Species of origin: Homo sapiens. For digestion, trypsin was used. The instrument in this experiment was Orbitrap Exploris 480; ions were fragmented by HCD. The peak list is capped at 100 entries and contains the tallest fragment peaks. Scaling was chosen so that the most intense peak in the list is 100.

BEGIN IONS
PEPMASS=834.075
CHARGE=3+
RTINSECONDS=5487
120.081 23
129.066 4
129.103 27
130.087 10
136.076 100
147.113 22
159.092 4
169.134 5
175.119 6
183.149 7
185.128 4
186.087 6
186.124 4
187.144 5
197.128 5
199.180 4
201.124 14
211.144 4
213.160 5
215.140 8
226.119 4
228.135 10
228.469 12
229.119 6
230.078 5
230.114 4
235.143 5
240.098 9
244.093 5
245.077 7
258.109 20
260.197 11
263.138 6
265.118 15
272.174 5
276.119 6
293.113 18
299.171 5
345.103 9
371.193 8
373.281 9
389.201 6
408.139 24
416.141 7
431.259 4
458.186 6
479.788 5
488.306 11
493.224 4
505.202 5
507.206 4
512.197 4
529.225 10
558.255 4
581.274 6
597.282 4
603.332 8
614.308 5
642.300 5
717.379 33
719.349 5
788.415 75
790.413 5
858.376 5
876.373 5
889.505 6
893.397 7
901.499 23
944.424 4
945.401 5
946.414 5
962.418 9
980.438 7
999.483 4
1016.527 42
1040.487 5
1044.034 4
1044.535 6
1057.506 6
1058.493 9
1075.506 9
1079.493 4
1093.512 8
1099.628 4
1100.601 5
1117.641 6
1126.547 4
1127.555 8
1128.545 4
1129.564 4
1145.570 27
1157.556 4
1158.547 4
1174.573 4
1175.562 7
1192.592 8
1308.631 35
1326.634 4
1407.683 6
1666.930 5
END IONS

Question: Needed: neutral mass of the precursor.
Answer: In daltons, 2499.203, from (m/z − 1.00728) × 3.

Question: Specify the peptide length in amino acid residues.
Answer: 22 residues in total.

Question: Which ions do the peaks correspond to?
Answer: {"120.081": "immonium F", "129.103": "y(1)-H2O", "130.087": "y(1)-NH3", "136.076": "immonium Y", "147.113": "y(1)", "185.128": "int. IA", "186.087": "int. AN", "187.144": "y(3)²⁺", "197.128": "int. TL-H2O", "201.124": "int. SL", "213.160": "int. LV", "215.140": "int. TL", "229.119": "int. DI", "230.078": "int. ND", "235.143": "int. VY-CO", "244.093": "int. NE", "245.077": "int. ED", "258.109": "b(3)-H2O", "260.197": "y(2)", "263.138": "int. VY", "265.118": "int. YE-CO", "276.119": "b(3)", "293.113": "int. YE", "299.171": "int. IAN", "345.103": "int. NDD", "371.193": "b(4)-H2O", "373.281": "y(3)", "389.201": "b(4)", "408.139": "int. YED", "416.141": "int. ANDD", "458.186": "int. NDDL", "488.306": "y(4)", "505.202": "int. FNNE", "507.206": "int. VYED", "603.332": "y(5)", "717.379": "y(6)", "788.415": "y(7)", "876.373": "b(8)-NH3", "893.397": "b(8)", "901.499": "y(8)", "962.418": "b(9)-H2O", "980.438": "b(9)", "1016.527": "y(9)", "1075.506": "b(10)-H2O", "1093.512": "b(10)", "1127.555": "y(10)-H2O", "1128.545": "y(10)-NH3", "1145.570": "y(10)", "1174.573": "b(11)-H2O", "1175.562": "b(11)-NH3", "1192.592": "b(11)", "1308.631": "y(11)"}

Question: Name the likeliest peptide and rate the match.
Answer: SSTLFNNESLVYEDIANDDLLK
Chance of being right: 0.99
Other contenders: n/a

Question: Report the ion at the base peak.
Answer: The peak at m/z 136.076 is immonium Y: the immonium ion of tyrosine.